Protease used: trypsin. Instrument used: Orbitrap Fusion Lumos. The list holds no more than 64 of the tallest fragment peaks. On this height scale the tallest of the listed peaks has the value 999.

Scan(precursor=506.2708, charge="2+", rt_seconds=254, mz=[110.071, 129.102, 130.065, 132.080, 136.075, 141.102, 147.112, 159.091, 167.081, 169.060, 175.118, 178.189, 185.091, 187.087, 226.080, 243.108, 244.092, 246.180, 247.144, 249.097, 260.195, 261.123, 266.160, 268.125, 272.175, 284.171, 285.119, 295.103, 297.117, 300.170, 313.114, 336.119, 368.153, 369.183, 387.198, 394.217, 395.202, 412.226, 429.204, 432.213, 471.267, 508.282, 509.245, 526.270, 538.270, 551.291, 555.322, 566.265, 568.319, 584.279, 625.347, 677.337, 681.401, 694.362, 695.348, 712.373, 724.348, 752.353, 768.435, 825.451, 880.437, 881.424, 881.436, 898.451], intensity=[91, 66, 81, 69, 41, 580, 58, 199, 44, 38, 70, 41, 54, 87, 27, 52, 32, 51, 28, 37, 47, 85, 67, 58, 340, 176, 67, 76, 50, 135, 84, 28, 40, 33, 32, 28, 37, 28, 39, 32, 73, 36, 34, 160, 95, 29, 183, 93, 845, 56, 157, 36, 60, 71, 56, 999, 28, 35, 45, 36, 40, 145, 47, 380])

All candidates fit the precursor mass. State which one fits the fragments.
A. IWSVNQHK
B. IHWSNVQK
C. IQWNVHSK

Option A, IWSVNQHK. Ion types: b and y; matched: 9 for A, 3 for B and 2 for C.

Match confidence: 0.99
Fragment ions: y1 (147.11); y2 (284.17); y3 (412.23); y4 (526.27); y5 (625.35); y6 (712.37); y7 (898.45); b2 (300.17); b3 (387.20); y1-H2O (129.10); y2-H2O (266.16); y3-H2O (394.22); y3-NH3 (395.20); y4-NH3 (509.25); y6-H2O (694.36); y6-NH3 (695.35); y7-H2O (880.44); y7-NH3 (881.42); a2 (272.18); internal-NQ (243.11); H immonium (110.07); W immonium (159.09)